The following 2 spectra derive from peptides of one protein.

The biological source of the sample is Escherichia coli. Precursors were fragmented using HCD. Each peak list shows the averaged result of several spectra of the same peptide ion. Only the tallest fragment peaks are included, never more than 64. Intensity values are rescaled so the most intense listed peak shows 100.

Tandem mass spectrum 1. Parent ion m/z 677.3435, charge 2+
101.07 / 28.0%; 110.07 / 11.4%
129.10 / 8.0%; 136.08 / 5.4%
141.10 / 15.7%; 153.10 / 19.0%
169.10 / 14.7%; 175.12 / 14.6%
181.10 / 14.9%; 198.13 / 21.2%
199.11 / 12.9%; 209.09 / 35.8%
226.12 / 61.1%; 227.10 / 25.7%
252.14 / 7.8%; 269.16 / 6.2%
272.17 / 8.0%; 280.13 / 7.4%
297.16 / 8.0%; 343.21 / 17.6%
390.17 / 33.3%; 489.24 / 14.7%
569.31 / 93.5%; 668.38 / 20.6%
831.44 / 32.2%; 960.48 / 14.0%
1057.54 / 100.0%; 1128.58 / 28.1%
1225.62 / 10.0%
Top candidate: [+57.0215]-APAPEYVPEAPR
Posterior probability: 0.99
Fragment ions:
  1057.54 y9+
  569.31 y5+
  226.12 b2+
  209.09 int PE-H2O
  390.17 int PEY
  831.44 y7+
  1128.58 y10+
  101.07 a1+
  227.10 int PE
  198.13 a2+
  668.38 y6+
  343.21 y3+
  141.10 int PA-CO
  169.10 int PA
  489.24 int PEYV
  175.12 y1+
  960.48 y8+
  199.11 int PE-CO
  297.16 b3+
  272.17 y2+
  269.16 a3+
  136.08 Imm-Y

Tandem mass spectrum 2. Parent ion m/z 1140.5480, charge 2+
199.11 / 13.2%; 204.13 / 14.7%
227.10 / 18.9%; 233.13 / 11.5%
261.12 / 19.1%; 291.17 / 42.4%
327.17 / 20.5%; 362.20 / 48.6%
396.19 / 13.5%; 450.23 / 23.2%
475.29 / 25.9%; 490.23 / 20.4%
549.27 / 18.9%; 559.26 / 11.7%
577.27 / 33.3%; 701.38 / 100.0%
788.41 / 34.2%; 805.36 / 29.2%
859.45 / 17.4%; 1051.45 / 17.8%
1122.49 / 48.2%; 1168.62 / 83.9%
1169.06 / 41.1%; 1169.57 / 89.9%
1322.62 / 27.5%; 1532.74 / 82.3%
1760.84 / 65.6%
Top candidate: YPTQSPMPLTVAC[+31.9898]ASPELASGK
Posterior probability: 0.95
Fragment ions:
  701.38 y7+
  362.20 y4+
  291.17 y3+
  788.41 y8+
  577.27 b5+
  805.36 b7+
  475.29 y5+
  327.17 int PTQ
  490.23 b4+
  261.12 b2+
  549.27 a5+
  227.10 int PE
  859.45 y9+
  204.13 y2+
  199.11 int PT
  233.13 a2+

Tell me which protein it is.
Ribonuclease E (rne, P21513).

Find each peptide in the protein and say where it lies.
YPTQSPMPLTVACASPELASGK (820-841), APAPEYVPEAPR (1013-1024).

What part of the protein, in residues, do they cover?
Covered: 34 of 1061 residues = 3%.